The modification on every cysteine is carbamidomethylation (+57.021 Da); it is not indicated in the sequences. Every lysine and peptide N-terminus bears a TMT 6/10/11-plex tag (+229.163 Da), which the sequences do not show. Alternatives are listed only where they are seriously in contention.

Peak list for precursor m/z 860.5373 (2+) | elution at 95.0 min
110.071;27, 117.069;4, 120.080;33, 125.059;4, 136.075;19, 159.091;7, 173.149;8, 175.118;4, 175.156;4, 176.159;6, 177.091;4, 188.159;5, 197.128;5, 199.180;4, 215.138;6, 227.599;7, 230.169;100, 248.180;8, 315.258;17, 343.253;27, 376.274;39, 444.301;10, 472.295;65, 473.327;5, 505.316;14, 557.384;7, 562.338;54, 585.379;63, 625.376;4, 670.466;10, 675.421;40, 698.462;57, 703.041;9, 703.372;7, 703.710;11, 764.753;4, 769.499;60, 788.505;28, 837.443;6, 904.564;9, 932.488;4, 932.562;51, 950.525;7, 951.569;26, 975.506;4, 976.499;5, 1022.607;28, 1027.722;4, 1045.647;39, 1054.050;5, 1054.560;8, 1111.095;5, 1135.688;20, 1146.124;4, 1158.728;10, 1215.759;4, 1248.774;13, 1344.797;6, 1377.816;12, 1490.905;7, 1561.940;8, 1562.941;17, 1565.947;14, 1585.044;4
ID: LELLAYLLGEK
Assignment confidence: 99%
Molecular formula: C76[13C]8H140N14[15N]2O21
Theoretical neutral mass: 1719.0588 Da
Precursor mass error: +0.7 ppm
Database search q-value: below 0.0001
From protein: Glutathione S-transferase kappa 1 (Gstk1, Q9DCM2)
Species: Mus musculus
Neutral mass: 1719.060 Da
Order not fixed by the main ion series: none
Peak identities: immonium Y 136.075 | tag ion 230.169 | a1 315.258 | b1 343.253 | y1 376.274 | a2 444.301 | b2 472.295 | y2 505.316 | a3 557.384 | y3 562.338 | b3 585.379 | a4 670.466 | y4 675.421 | b4 698.462 | b5 769.499 | y5 788.505 | a6 904.564 | b6 932.562 | y6 951.569 | y7 1022.607 | b7 1045.647 | y8 1135.688 | b8 1158.728 | b9 1215.759 | y9 1248.774 | b10 1344.797 | y10 1377.816

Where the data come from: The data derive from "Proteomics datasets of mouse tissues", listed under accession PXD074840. Sample from Mus musculus. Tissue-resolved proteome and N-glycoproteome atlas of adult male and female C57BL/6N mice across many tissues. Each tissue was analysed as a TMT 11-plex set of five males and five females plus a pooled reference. Sample details: strain: C57BL/6N; sex: male and female mixed in TMT set. Digestion protease: trypsin. Tandem mass spectra were obtained on Orbitrap Exploris 240 by means of HCD fragmentation.